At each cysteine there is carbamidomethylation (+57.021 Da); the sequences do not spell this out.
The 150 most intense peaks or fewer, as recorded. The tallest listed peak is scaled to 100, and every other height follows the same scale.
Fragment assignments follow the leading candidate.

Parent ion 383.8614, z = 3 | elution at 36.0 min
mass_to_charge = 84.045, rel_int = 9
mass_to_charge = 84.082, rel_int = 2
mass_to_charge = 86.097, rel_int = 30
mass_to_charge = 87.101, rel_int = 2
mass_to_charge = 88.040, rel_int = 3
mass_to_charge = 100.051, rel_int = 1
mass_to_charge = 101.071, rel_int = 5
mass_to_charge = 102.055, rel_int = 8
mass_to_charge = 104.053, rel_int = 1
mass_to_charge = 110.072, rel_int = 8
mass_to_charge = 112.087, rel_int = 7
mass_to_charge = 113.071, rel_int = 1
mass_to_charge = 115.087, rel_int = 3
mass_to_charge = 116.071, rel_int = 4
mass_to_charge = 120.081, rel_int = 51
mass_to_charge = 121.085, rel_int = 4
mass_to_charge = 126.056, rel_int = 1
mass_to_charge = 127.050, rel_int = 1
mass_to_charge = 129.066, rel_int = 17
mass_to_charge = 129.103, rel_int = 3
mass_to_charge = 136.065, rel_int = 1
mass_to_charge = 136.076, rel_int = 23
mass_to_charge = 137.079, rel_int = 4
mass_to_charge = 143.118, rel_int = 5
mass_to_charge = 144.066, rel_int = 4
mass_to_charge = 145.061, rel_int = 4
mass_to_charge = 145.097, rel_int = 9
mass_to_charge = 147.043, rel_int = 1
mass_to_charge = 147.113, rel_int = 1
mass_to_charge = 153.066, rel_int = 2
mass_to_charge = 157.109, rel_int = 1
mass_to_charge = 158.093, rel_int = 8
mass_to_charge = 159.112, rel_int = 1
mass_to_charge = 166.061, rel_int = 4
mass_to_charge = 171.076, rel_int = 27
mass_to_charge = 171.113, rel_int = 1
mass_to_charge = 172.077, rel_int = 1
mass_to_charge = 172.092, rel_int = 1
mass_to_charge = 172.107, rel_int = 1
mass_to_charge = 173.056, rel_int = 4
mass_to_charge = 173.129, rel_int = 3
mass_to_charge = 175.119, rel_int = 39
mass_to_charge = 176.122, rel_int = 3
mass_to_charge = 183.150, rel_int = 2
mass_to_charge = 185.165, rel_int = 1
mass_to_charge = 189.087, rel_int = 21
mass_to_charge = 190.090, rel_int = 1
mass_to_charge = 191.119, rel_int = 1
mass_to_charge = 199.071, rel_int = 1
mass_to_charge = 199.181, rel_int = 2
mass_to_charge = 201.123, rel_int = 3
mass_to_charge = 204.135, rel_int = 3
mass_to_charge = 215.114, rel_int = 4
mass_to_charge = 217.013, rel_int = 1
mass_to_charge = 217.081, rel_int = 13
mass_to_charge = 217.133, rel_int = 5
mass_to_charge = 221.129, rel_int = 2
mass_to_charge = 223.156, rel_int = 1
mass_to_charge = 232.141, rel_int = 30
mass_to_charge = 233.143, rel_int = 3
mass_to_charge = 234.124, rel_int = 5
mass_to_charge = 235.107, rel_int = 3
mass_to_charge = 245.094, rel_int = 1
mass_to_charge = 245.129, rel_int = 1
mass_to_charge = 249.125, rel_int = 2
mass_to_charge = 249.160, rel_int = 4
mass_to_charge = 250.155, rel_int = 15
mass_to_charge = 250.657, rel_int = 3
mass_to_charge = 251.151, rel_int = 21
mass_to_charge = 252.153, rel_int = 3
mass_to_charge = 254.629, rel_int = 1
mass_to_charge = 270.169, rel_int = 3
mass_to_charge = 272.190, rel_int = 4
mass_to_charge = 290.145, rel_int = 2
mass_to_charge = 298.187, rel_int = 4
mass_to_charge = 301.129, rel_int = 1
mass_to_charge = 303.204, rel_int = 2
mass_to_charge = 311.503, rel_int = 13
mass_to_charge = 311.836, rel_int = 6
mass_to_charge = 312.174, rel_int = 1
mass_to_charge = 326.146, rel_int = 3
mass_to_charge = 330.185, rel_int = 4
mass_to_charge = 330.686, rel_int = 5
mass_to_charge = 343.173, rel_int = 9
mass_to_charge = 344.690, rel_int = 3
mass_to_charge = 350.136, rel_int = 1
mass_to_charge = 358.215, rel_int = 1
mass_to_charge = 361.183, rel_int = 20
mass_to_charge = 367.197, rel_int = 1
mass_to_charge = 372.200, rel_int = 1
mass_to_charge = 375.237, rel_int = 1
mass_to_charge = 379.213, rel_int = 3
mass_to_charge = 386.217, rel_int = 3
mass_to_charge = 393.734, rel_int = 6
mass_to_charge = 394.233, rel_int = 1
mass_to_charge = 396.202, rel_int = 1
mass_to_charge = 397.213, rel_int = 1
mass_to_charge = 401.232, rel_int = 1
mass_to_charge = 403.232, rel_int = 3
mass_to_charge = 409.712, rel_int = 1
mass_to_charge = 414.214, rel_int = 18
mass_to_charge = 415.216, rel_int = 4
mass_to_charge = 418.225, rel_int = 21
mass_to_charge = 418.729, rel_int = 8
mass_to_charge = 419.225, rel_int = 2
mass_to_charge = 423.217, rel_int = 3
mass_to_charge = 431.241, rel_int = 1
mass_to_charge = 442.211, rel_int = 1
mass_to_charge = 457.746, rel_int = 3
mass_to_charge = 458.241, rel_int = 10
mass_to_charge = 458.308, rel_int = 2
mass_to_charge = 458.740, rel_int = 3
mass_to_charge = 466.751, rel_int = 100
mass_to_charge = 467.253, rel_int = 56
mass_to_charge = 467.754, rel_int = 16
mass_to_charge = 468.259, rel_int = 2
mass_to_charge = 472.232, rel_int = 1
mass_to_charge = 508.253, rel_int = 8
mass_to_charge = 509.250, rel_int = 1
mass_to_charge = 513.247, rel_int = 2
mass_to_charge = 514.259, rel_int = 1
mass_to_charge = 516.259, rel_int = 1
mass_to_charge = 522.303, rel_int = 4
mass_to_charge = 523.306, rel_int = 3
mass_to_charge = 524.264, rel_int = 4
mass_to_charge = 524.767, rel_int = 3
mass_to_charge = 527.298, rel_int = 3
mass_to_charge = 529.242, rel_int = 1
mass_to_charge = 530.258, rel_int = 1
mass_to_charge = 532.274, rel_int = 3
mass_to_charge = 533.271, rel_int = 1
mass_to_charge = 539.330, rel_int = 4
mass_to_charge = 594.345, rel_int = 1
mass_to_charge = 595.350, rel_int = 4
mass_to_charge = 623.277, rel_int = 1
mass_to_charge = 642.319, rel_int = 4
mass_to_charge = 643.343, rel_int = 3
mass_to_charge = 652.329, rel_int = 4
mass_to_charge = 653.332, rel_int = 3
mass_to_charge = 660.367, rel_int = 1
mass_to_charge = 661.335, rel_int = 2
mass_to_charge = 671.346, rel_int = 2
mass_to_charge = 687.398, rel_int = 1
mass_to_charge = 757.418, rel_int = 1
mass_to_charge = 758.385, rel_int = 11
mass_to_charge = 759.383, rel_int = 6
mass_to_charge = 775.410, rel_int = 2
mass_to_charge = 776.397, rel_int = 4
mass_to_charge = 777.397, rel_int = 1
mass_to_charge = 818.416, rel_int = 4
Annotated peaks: y1 = 175.119; y2 = 232.141; y3 = 361.183; y4 = 508.253; y4(2+) = 254.629; y5 = 623.277; b2 = 251.151; b3 = 414.214; b4 = 527.298; b5 = 642.319; y1-18 = 157.109; y1-17 = 158.093; y2-17 = 215.114; y3-18 = 343.173; y3-18(2+) = 172.092; b3-18 = 396.202; a2 = 223.156; a3 = 386.217; int(HYID) = 529.242; E-18 immonium = 84.045; L/I immonium = 86.097; D immonium = 88.040; E immonium = 102.055; H immonium = 110.072; R-17 immonium = 112.087; F immonium = 120.081; Y immonium = 136.076; L/I immonium 13C = 87.101; F immonium 13C = 121.085; Y immonium 13C = 137.079; y1 13C = 176.122; y2 13C = 233.143; b2 13C = 252.153; b3 13C = 415.216
Best match: LHYIDFEGR (0.99)
Chemical formula: C53H76N14O15
Mass error: +0.8 ppm
Matched intensity: 36%
Cleavages seen: 7 of 8
Protein match: FMNH2-utilizing oxygenase (FRAAL4885, Q0RG63)
Residues: 218-226

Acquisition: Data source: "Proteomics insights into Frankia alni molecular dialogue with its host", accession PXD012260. The sample is from Frankia alni ACN14a. Experimental condition: strain: ACN14a. The protease here was trypsin. The mass spectrometer used for acquisition was Q Exactive.